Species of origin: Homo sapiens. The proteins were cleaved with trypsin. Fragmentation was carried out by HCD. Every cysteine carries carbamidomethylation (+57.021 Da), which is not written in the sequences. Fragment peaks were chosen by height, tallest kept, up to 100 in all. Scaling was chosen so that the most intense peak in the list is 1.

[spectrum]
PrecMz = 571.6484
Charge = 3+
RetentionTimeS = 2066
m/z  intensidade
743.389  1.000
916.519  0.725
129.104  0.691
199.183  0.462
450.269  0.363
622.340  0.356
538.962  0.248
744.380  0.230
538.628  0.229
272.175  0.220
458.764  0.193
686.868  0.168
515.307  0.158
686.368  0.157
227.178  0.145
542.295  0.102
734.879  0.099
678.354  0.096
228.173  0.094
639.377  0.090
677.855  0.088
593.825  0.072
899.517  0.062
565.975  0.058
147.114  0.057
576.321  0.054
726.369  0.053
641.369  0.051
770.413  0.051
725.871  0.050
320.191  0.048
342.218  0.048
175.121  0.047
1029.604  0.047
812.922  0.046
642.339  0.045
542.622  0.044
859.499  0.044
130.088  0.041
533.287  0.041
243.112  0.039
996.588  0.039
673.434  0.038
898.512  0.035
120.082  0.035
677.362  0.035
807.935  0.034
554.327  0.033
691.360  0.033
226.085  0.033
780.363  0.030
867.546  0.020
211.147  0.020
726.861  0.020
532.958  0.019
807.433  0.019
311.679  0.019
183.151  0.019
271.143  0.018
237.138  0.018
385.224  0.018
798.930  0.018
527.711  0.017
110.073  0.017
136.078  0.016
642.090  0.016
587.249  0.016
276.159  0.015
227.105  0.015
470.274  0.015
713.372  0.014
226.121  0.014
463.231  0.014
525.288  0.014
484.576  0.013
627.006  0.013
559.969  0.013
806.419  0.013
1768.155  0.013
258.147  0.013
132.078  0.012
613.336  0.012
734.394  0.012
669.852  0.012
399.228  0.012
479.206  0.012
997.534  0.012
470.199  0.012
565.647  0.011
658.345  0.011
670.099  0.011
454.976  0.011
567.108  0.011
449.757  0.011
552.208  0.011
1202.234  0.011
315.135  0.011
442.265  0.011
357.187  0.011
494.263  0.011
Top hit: VKNQGTADFLPNRPR
Match probability: 99%
Other possibilities: none in contention
Mods: none
Elemental formula: C74H121N25O22
Precursor mass error: +6.7 ppm
Species: Homo sapiens
Observed mass: 1711.923 Da
Identified fragments:
120.082 → imm. F
175.121 → y1
211.147 → b2-NH3
228.173 → b2
272.175 → y2
311.679 → y5-NH3++
320.191 → y5++
342.218 → b3
450.269 → y7++
470.274 → b4
538.628 → y14+++
538.962 → y14+++ isotope
565.647 → p-H2O+++
565.975 → p-NH3+++
593.825 → y10++
613.336 → y11-H2O++
622.340 → y11++
639.377 → y5
677.362 → y12-H2O++
677.855 → y12-NH3++
678.354 → y12-NH3++ isotope
686.368 → y12++
686.868 → y12++ isotope
734.879 → y13-NH3++
743.389 → y13++
798.930 → y14-NH3++
807.433 → y14++
807.935 → y14++ isotope
997.534 → y8-NH3